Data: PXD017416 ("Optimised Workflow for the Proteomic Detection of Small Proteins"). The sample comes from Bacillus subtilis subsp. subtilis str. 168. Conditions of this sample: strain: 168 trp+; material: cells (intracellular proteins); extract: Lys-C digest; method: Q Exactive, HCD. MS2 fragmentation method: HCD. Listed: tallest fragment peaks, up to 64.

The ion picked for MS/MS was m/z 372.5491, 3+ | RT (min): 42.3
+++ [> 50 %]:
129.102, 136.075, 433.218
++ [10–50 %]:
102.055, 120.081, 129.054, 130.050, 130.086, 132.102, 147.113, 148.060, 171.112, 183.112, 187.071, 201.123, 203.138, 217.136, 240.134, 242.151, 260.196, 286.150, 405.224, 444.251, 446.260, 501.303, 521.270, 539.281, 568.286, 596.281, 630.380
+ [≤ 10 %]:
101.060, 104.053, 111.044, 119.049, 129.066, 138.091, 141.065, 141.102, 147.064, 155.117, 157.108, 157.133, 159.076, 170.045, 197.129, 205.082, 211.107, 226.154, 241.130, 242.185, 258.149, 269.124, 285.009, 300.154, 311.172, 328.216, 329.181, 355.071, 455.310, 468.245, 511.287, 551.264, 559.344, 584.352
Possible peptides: {"EVEKAIGEIK": "99%"}
Mods: none
Chemical formula: C49H86N12O17
Calculated monoisotopic mass: 1114.6234 Da
Mass error: +1.9 ppm
Bond coverage: 5 of 9
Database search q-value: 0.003
Organism: Bacillus subtilis
Observed mass: 1114.625 Da
Cleavage: one end was not made by the enzyme
Order taken from the database: E1-K4, G7-E8
Peak labels:
- 147.113: y1
- 260.196: y2
- 446.260: y4
- 559.344: y5
- 630.380: y6
- 129.102: y1-H2O
- 130.086: y1-NH3
- 242.185: y2-H2O
- 211.107: b2-H2O
- 468.245: b4-H2O
- 539.281: b5-H2O
- 102.055: a1
- 201.123: a2
- 242.151: AIG internal
- 300.154: IGE internal
- 311.172: EKA-H2O internal
- 329.181: EKA internal